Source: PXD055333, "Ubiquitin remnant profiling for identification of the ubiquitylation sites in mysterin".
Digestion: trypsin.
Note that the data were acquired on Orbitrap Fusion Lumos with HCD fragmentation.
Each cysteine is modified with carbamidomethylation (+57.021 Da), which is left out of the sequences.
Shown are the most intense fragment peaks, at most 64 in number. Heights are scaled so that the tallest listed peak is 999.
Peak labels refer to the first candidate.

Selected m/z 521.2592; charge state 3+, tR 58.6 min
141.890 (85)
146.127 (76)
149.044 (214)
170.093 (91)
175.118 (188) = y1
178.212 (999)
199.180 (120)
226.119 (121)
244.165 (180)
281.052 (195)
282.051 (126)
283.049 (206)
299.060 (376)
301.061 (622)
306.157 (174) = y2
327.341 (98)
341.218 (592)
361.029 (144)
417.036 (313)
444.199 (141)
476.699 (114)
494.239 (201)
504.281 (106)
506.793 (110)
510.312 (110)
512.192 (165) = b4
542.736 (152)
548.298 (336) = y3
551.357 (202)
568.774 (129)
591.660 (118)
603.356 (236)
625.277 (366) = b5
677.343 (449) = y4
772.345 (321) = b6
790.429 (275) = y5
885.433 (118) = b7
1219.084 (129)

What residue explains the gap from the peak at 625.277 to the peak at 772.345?
Gap 147.068: phenylalanine (F), residue mass 147.068.

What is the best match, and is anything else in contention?
NMHELFLEK(gg)MR (confidence 99%)

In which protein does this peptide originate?
Insulin receptor substrate 4 (IRS4, O14654), residues 319 to 329.

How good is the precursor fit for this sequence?
With a calculated m/z of 521.2586, the error comes to +1.1 ppm.